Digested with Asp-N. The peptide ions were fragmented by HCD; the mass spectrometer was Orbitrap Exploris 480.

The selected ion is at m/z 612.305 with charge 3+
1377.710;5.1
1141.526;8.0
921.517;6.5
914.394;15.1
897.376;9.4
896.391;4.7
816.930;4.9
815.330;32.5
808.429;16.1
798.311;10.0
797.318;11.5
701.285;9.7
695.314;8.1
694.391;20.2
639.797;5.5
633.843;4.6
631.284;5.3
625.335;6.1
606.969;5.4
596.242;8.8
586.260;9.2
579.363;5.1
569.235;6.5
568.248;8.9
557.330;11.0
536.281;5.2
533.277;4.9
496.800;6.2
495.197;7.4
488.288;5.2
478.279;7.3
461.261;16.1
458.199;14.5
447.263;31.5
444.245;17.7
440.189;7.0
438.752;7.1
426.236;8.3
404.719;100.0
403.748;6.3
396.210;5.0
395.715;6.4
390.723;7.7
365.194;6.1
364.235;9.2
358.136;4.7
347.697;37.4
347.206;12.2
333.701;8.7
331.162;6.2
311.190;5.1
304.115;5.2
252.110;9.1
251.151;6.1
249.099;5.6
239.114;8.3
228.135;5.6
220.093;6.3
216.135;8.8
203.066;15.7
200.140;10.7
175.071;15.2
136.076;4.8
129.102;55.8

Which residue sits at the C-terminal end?
That is serine (S).

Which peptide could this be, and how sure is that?
DSKLIHNLVNDQHTNS
Probability: 0.99
Other candidates: none close

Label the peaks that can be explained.
- 175.07: a2
- 200.14: int(NL-CO)
- 203.07: b2
- 216.14: int(SK)
- 220.09: y2
- 228.14: int(NL)
- 239.11: int(HT)
- 251.15: int(IH)
- 252.11: int(HN)
- 304.12: y3-NH3
- 331.16: b3
- 347.70: b6++
- 358.14: int(NDQ)
- 364.24: int(LIH)
- 365.19: int(IHN)
- 395.72: b7-H2O++
- 396.21: b7-NH3++
- 404.72: b7++
- 426.24: b4-H2O
- 440.19: y4-H2O
- 444.25: b4
- 458.20: y4
- 461.26: b8++
- 478.28: int(LIHN)
- 495.20: int(NDQH)
- 557.33: b5
- 568.25: y5-H2O
- 569.24: y5-NH3
- 586.26: y5
- 625.34: b11++
- 631.28: y11-NH3++
- 639.80: y11++
- 694.39: b6
- 701.29: y6
- 797.32: y7-H2O
- 798.31: y7-NH3
- 808.43: b7
- 815.33: y7
- 816.93: y14++
- 896.39: y8-H2O
- 897.38: y8-NH3
- 914.39: y8
- 921.52: b8
- 1141.53: y10
- 1377.71: b12

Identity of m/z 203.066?
The peak at m/z 203.066 belongs to b2, i.e. the first 2 residues (DS), charge 1+.